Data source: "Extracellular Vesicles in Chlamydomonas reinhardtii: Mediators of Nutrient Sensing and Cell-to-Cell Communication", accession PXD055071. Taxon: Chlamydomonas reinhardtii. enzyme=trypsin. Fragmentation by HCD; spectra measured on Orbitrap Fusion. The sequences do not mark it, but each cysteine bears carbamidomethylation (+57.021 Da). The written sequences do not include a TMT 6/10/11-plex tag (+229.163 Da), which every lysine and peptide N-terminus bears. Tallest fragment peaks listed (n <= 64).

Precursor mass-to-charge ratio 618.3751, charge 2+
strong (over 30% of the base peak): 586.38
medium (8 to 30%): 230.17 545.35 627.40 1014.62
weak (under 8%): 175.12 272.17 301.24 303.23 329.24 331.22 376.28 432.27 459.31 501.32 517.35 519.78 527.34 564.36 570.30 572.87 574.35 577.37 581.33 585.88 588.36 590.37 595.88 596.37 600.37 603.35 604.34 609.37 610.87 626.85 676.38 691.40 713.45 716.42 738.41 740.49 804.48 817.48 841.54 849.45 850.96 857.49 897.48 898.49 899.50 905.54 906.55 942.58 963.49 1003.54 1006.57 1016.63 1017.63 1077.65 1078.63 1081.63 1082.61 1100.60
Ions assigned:
376.28  y1
691.40  y4
804.48  y5
905.54  y6
331.22  b1
432.27  b2
545.35  b3
459.31  y2-CH4SO
627.40  y4-CH4SO
740.49  y5-CH4SO
841.54  y6-CH4SO
527.34  b3-H2O
303.23  a1
517.35  a3
586.38  p-CH4SO++
609.37  p-H2O++
230.17  intact tag
Possible peptides:
- TTLPAM[+15.9949]K, 0.90
PTMs: oxidation on M6
Elemental formula: C49[13C]8H100N10[15N]2O15S
Mass error: -0.4 ppm
Explained intensity: 60%
Cleavages seen: 4 of 6
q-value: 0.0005
Species: Chlamydomonas reinhardtii
Precursor neutral mass: 1234.736 Da